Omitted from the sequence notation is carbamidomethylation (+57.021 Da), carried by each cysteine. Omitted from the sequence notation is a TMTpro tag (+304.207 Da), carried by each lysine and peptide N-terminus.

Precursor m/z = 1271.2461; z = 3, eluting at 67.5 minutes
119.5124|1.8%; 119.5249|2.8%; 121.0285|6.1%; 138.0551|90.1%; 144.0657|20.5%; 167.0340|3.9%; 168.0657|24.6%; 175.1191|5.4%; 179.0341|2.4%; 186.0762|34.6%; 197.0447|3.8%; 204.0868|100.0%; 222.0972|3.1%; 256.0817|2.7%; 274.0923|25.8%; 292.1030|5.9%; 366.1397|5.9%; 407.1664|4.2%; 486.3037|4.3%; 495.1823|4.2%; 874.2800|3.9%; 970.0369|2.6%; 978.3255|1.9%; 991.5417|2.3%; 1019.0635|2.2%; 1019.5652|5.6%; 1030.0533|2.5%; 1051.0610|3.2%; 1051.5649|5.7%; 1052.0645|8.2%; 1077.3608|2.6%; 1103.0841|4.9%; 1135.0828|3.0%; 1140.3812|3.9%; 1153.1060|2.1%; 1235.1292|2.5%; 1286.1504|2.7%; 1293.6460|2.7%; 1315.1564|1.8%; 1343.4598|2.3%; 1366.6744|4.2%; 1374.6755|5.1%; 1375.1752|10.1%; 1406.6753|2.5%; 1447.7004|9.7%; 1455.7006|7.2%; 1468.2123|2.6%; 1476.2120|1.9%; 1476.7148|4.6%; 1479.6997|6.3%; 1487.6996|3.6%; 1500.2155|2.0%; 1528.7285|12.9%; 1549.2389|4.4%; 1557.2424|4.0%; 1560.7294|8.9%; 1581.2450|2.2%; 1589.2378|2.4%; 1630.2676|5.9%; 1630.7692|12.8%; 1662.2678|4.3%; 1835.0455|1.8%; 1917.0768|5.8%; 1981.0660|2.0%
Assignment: not identified
Measured neutral mass: 3810.716 Da

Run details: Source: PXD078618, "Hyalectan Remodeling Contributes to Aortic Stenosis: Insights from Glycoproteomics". Taxonomy: Homo sapiens. Sample details: material: aortic valve leaflet; extract: guanidine HCl extract, glycopeptide enriched (HILIC-Z); multiplexed groups: control valve, noncalcified and calcified regions of diseased valve, pooled reference. Proteolysis was carried out with trypsin. Instrument: Orbitrap Ascend; fragmentation: HCD.